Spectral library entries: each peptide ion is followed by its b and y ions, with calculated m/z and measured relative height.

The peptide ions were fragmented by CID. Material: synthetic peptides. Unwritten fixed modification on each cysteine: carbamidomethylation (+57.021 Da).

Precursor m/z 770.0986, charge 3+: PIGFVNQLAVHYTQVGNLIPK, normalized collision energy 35
211.144 1 b2
244.166 78 y2
268.166 20 b3
321.203 2 y6^2
357.250 22 y3
415.234 54 b4
470.334 15 y4
485.290 5 y9^2
514.302 41 b5
584.377 15 y5
588.830 72 b11^2
628.345 16 b6
635.351 62 y11^2
641.398 56 y6
670.362 31 b12^2
684.885 35 y12^2
720.404 93 y13^2
720.885 93 b13^2
740.466 79 y7
756.404 30 b7
776.946 15 y14^2
784.915 39 b14^2
834.449 56 b15^2
840.975 13 y15^2
868.525 34 y8
869.488 40 b8
897.997 198 y16^2
919.981 56 b17^2
940.525 37 b9
947.531 225 y17^2
969.573 84 y9
1039.594 52 b10
1049.576 999 y19^2
1081.591 4 b20^2
1132.636 69 y10
1176.652 11 b11
1269.695 35 y11
1339.716 7 b12
1368.763 8 y12
1439.801 12 y13
1440.763 12 b13
1552.885 7 y14
1568.822 2 b14
1667.890 3 b15
1724.912 1 b16
1838.955 2 b17

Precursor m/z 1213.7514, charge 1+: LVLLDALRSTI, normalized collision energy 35
439.328 21 b4
476.283 20 y4
554.355 38 b5
589.367 25 y5
625.392 75 b6
660.404 999 y6
738.476 18 b7
775.431 68 y7
888.515 14 y8
894.577 261 b8
981.609 78 b9
1001.599 36 y9
1082.657 194 b10
1100.667 876 y10

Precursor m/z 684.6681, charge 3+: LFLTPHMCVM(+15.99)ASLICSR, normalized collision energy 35
261.160 127 b2
262.151 26 y2
268.136 5 y4^2
355.205 17 b6^2
368.195 11 y6^2
374.244 34 b3
422.182 101 y3
475.292 43 b4
477.231 31 y8^2
500.741 14 b8^2
535.266 274 y4
550.275 68 b9^2
572.344 59 b5
606.780 30 y10^2
623.793 49 b10^2
648.350 118 y5
659.311 151 b11^2
702.827 92 b12^2
709.403 26 b6
735.382 78 y6
740.830 73 y12^2
759.369 85 b13^2
789.356 236 y13^2
806.419 104 y7
815.911 97 b14^2
839.880 255 y14^2
840.444 255 b7
895.927 19 b15^2
896.422 999 y15^2
939.443 30 b16^2
953.454 43 y8
969.956 82 y16^2
1000.474 11 b8
1052.523 9 y9
1099.543 20 b9
1212.553 4 y10
1317.615 1 b11
1343.594 1 y11
1404.647 2 b12
1517.731 1 b13

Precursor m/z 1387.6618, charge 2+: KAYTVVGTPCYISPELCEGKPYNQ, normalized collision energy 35
424.183 3 y3
464.250 22 b4
521.235 276 y4
563.319 115 b5
649.330 32 y5
662.387 275 b6
677.347 9 b12^2
706.352 153 y6
711.322 2 y12^2
719.409 84 b7
769.390 4 b14^2
820.456 559 b8
835.394 60 y7
849.396 20 y14^2
890.453 13 b16^2
917.509 9 b9
929.411 2 y15^2
970.468 2 b17^2
977.937 57 y16^2
995.425 159 y8
1028.461 9 y17^2
1056.972 28 y18^2
1063.500 6 b19^2
1077.540 53 b10
1106.506 11 y19^2
1108.509 184 y9
1127.548 40 b20^2
1156.040 15 y20^2
1206.564 23 y21^2
1237.552 39 y10
1240.603 123 b11
1334.604 713 y11
1353.687 598 b12
1421.637 818 y12
1440.719 362 b13
1534.721 171 y13
1537.772 19 b14
1666.815 112 b15
1697.784 98 y14
1779.899 132 b16
1857.815 36 y15
1939.929 82 b17
1954.867 999 y16

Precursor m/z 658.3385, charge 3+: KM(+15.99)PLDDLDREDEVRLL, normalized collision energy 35
187.099 1 b3^2
201.147 1 y3^2
245.186 7 y2
276.138 25 b2
301.154 2 b5^2
315.203 4 y5^2
373.190 4 b3
401.287 8 y3
415.210 7 b7^2
437.237 2 y7^2
486.274 8 b4
500.355 56 y4
515.288 61 y8^2
601.301 31 b5
615.295 127 b10^2
629.344 192 y10^2
629.398 192 y5
672.809 19 b11^2
686.857 115 y11^2
716.328 27 b6
737.330 27 b12^2
744.370 46 y12^2
744.425 46 y6
786.864 3 b13^2
800.912 32 y13^2
829.412 4 b7
849.439 999 y14^2
864.915 12 b14^2
873.468 8 y7
921.457 9 b15^2
922.957 250 y15^2
944.439 13 b8
1029.569 11 y8
1100.541 1 b9
1144.596 1 y9
1229.583 1 b10
1257.680 1 y10
1372.707 1 y11
1600.818 1 y13

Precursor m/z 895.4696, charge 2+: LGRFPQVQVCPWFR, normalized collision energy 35
322.187 46 y2
327.214 154 b3
474.282 160 b4
496.742 10 y7^2
508.267 49 y3
513.298 13 b9^2
546.276 42 y8^2
571.335 50 b5
593.313 25 b10^2
605.319 347 y4
610.306 16 y9^2
641.840 83 b11^2
658.832 85 y10^2
699.394 86 b6
732.366 127 y11^2
734.880 31 b12^2
765.350 382 y5
798.462 183 b7
808.414 133 b13^2
810.417 133 y12^2
864.419 439 y6
926.521 134 b8
992.477 399 y7
1025.589 214 b9
1091.546 307 y8
1185.620 386 b10
1219.604 97 y9
1282.672 36 b11
1316.657 999 y10
1463.725 395 y11
1468.752 86 b12
1615.820 160 b13

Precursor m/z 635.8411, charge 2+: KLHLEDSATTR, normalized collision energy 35
242.186 34 b2
268.145 3 y5^2
276.167 42 y2
377.214 30 y3
379.245 73 b3
390.180 13 y7^2
412.219 10 b7^2
448.251 35 y4
492.329 89 b4
498.261 2 b9^2
515.252 999 y9^2
535.283 300 y5
571.794 500 y10^2
621.372 101 b5
650.310 100 y6
736.399 169 b6
779.353 407 y7
823.431 12 b7
892.437 410 y8
894.468 29 b8
995.516 31 b9
1029.496 137 y9
1096.563 20 b10
1142.580 91 y10

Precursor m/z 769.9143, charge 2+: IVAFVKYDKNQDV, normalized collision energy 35
233.113 6 y2
284.197 70 b3
361.172 12 y3
411.250 24 b7^2
431.265 131 b4
441.204 20 y7^2
475.215 34 y4
505.251 29 y8^2
530.334 118 b5
532.811 10 b9^2
554.785 21 y9^2
589.832 31 b10^2
603.310 134 y5
628.320 87 y10^2
653.861 155 b11^2
658.429 37 b6
663.838 538 y11^2
711.375 999 b12^2
713.372 127 y12^2
718.337 119 y6
821.492 88 b7
881.400 370 y7
936.519 153 b8
1009.495 424 y8
1064.614 114 b9
1108.563 180 y9
1178.657 45 b10
1255.632 64 y10
1306.715 5 b11
1326.669 107 y11
1425.737 1 y12

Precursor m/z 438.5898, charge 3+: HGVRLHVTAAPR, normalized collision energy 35
172.108 2 y3^2
175.119 45 y1
195.088 57 b2
207.627 1 y4^2
225.632 19 b4^2
258.150 13 y5^2
272.172 22 y2
282.174 11 b5^2
294.156 30 b3
307.685 16 y6^2
343.209 50 y3
350.704 260 b6^2
376.214 23 y7^2
400.238 320 b7^2
414.246 167 y4
432.756 423 y8^2
450.257 36 b4
450.762 36 b8^2
486.280 53 b9^2
510.807 84 y9^2
515.294 442 y5
521.799 112 b10^2
560.341 185 y10^2
563.341 33 b5
570.325 20 b11^2
588.852 999 y11^2
614.362 125 y6
700.400 107 b6
751.421 9 y7
799.469 3 b7
864.505 3 y8
900.516 1 b8
971.553 1 b9
1020.606 2 y9
1042.590 3 b10

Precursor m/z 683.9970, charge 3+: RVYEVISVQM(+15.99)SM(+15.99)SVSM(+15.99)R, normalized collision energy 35
210.124 5 b3^2
256.177 11 b2
274.645 25 b4^2
298.147 21 y5^2
322.154 108 y2
324.179 27 b5^2
371.665 26 y6^2
380.721 18 b6^2
409.186 999 y3
415.181 275 y7^2
419.240 39 b3
424.237 117 b7^2
488.698 194 y8^2
508.255 205 y4
537.801 121 b9^2
548.283 124 b4
552.728 449 y9^2
595.287 627 y5
602.262 472 y10^2
611.318 689 b10^2
645.778 965 y11^2
647.351 793 b5
702.320 152 y12^2
728.352 314 b12^2
742.322 262 y6
760.435 783 b6
771.868 222 b13^2
821.402 683 b14^2
829.354 787 y7
847.467 367 b7
864.918 124 b15^2
938.436 219 b16^2
946.536 626 b8
947.441 201 y16^2
976.390 395 y8
1074.594 198 b9
1104.448 304 y9
1203.517 40 y10
1221.630 104 b10
1290.549 92 y11
1308.662 18 b11
1728.829 3 b15

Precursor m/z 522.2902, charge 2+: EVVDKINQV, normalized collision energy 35
229.118 435 b2
246.145 253 y2
286.158 1 b5^2
301.187 8 y5^2
328.187 640 b3
358.701 12 y6^2
360.188 723 y3
399.721 460 b7^2
408.235 475 y7^2
443.214 46 b4
457.769 80 y8^2
463.751 735 b8^2
473.272 999 y4
571.309 126 b5
601.367 207 y5
684.393 150 b6
716.394 714 y6
798.436 215 b7
815.462 920 y7
914.531 6 y8
926.494 61 b8

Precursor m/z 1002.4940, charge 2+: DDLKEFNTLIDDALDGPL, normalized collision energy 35
286.176 24 y3
344.145 44 b3
401.203 250 y4
472.240 119 b4
514.287 180 y5
585.324 396 y6
595.309 38 b10^2
601.283 213 b5
652.822 69 b11^2
700.351 198 y7
710.336 54 b12^2
748.351 235 b6
802.396 192 b14^2
815.378 999 y8
830.925 151 y15^2
862.394 140 b7
887.467 155 y16^2
888.420 135 b16^2
928.462 960 y9
936.947 524 b17^2
944.981 111 y17^2
963.442 275 b8
1041.546 358 y10
1076.526 414 b9
1142.594 180 y11
1189.610 899 b10
1256.637 207 y12
1304.637 229 b11
1403.705 91 y13
1419.664 104 b12
1490.701 190 b13
1532.748 181 y14
1603.785 317 b14
1660.843 19 y15
1718.812 286 b15
1775.833 274 b16